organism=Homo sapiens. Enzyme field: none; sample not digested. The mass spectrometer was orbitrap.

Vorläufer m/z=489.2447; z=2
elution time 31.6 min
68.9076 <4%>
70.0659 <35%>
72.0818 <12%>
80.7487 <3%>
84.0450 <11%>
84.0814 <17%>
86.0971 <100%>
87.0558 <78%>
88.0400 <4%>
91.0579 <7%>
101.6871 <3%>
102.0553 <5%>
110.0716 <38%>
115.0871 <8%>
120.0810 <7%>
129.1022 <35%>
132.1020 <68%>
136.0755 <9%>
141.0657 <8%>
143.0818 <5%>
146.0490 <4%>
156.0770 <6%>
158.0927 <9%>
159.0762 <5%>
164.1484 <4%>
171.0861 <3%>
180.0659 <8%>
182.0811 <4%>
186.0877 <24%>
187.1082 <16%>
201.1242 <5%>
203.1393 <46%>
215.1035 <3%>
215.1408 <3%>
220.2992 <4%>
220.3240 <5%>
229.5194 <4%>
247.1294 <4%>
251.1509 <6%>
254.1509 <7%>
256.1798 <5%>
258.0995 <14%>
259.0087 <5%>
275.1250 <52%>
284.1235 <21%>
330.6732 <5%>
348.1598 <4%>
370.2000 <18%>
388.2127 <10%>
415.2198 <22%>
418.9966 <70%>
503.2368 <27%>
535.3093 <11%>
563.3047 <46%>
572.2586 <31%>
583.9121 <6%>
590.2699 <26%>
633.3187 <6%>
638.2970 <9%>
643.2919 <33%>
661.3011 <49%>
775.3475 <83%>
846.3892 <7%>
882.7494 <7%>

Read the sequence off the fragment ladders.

In neutral form, the 2+ precursor at m/z 489.2447 has a mass of 976.475 Da.

b ladder as read from the N-terminus, with a proton (1.007) as the base:
b2 275.1250: +274.1177 = a gap consistent with H + H
b3 388.2127: +113.0877 = L/I
b4 503.2368: +115.0241 = D
b5 590.2699: +87.0331 = S
b6 661.3011: +71.0312 = A
b7 775.3475: +114.0464 = N
b8 846.3892: +71.0417 = A
Mass difference, last b ion to MH+ minus H2O: 113.08 = L/I

These singly charged ions give only part of the sequence: [gap 274.1177]LDSANAL. Each L may be isoleucine.

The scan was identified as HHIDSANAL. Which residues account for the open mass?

274.1177 Da is HH, whose residues add up to 274.118.
The peptide's calculated mass is 976.473 Da.

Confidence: very strong, 98%
What each peak is: 86.0971 immonium L/I | 775.3475 b7 | 87.0558 immonium N | 132.1020 y1 | 275.1250 b2 | 661.3011 b6 | 203.1393 y2 | 110.0716 immonium H | 643.2919 b6-H2O | 572.2586 b5-H2O | 503.2368 b4 | 590.2699 b5 | 186.0877 internal-AN | 370.2000 b3-H2O | 388.2127 b3 | 158.0927 internal-AN-CO | 141.0657 internal-SA-H2O | 846.3892 b8 | 251.1509 internal-HI | 159.0762 internal-SA | 247.1294 a2 | 88.0400 immonium D